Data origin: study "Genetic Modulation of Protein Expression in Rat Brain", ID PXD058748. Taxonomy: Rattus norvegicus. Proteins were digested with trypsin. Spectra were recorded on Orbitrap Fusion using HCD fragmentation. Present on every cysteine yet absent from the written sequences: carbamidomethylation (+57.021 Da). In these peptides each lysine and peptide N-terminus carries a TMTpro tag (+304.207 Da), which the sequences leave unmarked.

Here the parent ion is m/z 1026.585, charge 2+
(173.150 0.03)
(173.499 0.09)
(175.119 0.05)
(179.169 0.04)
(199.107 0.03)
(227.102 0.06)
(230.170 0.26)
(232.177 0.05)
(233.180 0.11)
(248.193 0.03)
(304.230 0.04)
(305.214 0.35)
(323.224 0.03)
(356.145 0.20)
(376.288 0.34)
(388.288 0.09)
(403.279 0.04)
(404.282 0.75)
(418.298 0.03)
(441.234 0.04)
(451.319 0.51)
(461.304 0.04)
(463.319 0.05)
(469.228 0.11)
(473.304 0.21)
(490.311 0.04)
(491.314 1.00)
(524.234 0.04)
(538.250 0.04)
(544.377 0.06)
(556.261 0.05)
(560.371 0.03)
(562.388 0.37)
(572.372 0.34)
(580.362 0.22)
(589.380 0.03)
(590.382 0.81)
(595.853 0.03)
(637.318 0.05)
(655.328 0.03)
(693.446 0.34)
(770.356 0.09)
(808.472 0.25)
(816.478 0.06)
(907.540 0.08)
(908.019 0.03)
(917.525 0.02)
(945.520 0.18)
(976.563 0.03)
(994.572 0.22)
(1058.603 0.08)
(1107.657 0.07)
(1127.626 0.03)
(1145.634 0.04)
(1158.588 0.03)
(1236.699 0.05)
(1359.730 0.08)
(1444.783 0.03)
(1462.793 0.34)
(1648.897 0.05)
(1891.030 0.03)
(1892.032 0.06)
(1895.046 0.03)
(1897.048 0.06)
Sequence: VSVPEEISVDLEK - 99%
Molecular formula: C79[13C]14H156N16[15N]4O30
Calculated mass: 2051.1647 Da
Bond coverage: 11 of 12
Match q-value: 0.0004
Protein's organism: Rattus norvegicus
Observed mass: 2051.155 Da
Stretches of unproven order: P4-E5
Explained peaks: internal-PE-28 (199.107), internal-PE (227.102), cleaved tag (305.214), internal-PEE (356.145), a1 (376.288), b1 (404.282), y1 (451.319), a2 (463.319), internal-PEEI (469.228), b2-18 (473.304), b2 (491.314), internal-PEEIS (556.261), a3 (562.388), b3-18 (572.372), y2 (580.362), b3 (590.382), internal-PEEISV (655.328), y3 (693.446), y4 (808.472), b5 (816.478), y5 (907.540), a6 (917.525), b6 (945.520), y6-18 (976.563), y6 (994.572), b7 (1058.603), y7 (1107.657), b8-18 (1127.626), b8 (1145.634), y8 (1236.699), b10 (1359.730), y10-18 (1444.783), y10 (1462.793), y12 (1648.897)